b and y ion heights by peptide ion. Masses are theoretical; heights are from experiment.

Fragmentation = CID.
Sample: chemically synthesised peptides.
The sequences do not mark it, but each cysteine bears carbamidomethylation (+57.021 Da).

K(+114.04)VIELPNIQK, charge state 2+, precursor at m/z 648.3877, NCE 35
275.171	4	y2
342.214	29	b2
356.721	1	y6^2+
388.255	2	y3
454.764	1	b7^2+
455.298	40	b3
502.298	3	y4
511.306	2	b8^2+
575.335	1	b9^2+
584.340	16	b4
599.351	60	y5
697.424	35	b5
712.435	29	y6
794.477	2	b6
841.478	57	y7
908.520	3	b7
954.562	100	y8
1021.604	11	b8
1053.630	4	y9
1149.663	8	b9

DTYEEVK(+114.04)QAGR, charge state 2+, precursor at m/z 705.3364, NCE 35
217.082	1	b2
232.140	18	y2
303.178	23	y3
380.145	4	b3
386.725	1	y6^2+
431.236	58	y4
451.246	2	y7^2+
509.188	10	b4
515.767	7	y8^2+
589.770	1	b9^2+
597.299	59	y9^2+
618.281	1	b10^2+
638.230	27	b5
673.374	100	y5
737.299	24	b6
772.442	51	y6
901.485	57	y7
979.437	16	b7
1030.528	30	y8
1107.495	9	b8
1178.532	17	b9
1193.591	4	y9
1235.554	9	b10

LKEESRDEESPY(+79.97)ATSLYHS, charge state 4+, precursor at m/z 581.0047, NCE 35
242.186	1	b2
303.648	3	y5^2+
354.172	3	y6^2+
406.172	8	y3
429.719	1	b7^2+
515.215	5	b12^3+
519.256	6	y4
538.894	4	b13^3+
558.762	2	b9^2+
559.731	5	y9^2+
572.577	100	b14^3+
587.304	1	b5
602.278	8	b10^2+
603.247	1	y10^2+
606.288	8	y5
639.282	1	b16^3+
650.804	2	b11^2+
693.944	1	y17^3+
707.336	2	y6
739.323	2	b18^3+
772.319	6	b12^2+
778.373	1	y7
807.838	10	b13^2+
858.432	7	b7
901.878	4	b15^2+

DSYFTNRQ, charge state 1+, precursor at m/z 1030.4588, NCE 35
665.337	2	y5
828.400	2	y6
884.390	11	b7
915.432	100	y7

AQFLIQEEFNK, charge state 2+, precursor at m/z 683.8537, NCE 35
200.103	8	b2
261.156	12	y2
347.171	31	b3
408.224	24	y3
454.230	1	y7^2+
460.255	35	b4
537.267	26	y4
573.340	55	b5
584.306	25	y9^2+
648.335	12	y10^2+
666.309	76	y5
701.398	15	b6
794.368	93	y6
830.441	19	b7
907.452	84	y7
959.483	25	b8
1020.536	50	y8
1106.552	18	b9
1167.604	100	y9
1220.595	15	b10